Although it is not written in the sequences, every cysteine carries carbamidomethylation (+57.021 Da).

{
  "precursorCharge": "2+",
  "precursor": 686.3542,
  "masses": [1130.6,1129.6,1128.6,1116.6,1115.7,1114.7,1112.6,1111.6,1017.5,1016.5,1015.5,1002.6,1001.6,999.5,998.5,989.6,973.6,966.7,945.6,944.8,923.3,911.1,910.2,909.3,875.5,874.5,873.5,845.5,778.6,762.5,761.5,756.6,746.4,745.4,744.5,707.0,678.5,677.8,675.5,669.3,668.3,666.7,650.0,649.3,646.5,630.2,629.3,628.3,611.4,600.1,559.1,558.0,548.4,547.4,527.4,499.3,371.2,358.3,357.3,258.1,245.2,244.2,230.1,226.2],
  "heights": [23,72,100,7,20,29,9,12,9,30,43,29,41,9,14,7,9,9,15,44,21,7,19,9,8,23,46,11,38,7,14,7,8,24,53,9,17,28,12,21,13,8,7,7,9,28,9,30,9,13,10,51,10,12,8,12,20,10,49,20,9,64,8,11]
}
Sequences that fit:
1. WALQEGCAVIPK, 0.99
Elemental formula: C62H98N16O17S; Calculated mass: 1370.7017 Da; Mass error: -5.7 ppm; Matched intensity: 66%; Backbone bonds with an ion: 7 of 11; From protein: NADP-dependent oxidoreductase domain-containing protein (CHLRE_03g201327v5, A0A2K3DZK4); Position in protein: 244-255; Organism: Chlamydomonas reinhardtii; Neutral mass: 1370.694 Da
Peak identities: 244.2: y2; 357.3: y3; 527.4: y5; 744.5: y7; 873.5: y8; 1001.6: y9; 1114.7: y10; 558.0: y10^2+; 258.1: b2; 371.2: b3; 499.3: b4; 628.3: b5; 845.5: b7; 1015.5: b9; 1128.6: b10; 226.2: y2-H2O; 611.4: b5-NH3; 668.3: b6-NH3; 998.5: b9-NH3; 1111.6: b10-NH3; 230.1: a2; 358.3: y3 M+1; 629.3: b5 M+1; 745.4: y7 M+1; 874.5: y8 M+1; 999.5: b9-NH3 M+1; 1002.6: y9 M+1; 1016.5: b9 M+1; 1112.6: b10-NH3 M+1; 1115.7: y10 M+1; 1129.6: b10 M+1

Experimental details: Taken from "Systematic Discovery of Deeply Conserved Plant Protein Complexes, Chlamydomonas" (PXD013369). Sample from Chlamydomonas reinhardtii. Sample details: run type: fraction series; strain: UTEX 2337 (cell wall-less); material: whole cells; extract: nuclear extract (CelLytic PN kit); method: size exclusion fractionation (BioSep-SEC-s4000), Orbitrap Fusion; fraction: 34. Protease for the digest: trypsin. Fragments were measured at unit resolution, so match them within 0.5 m/z.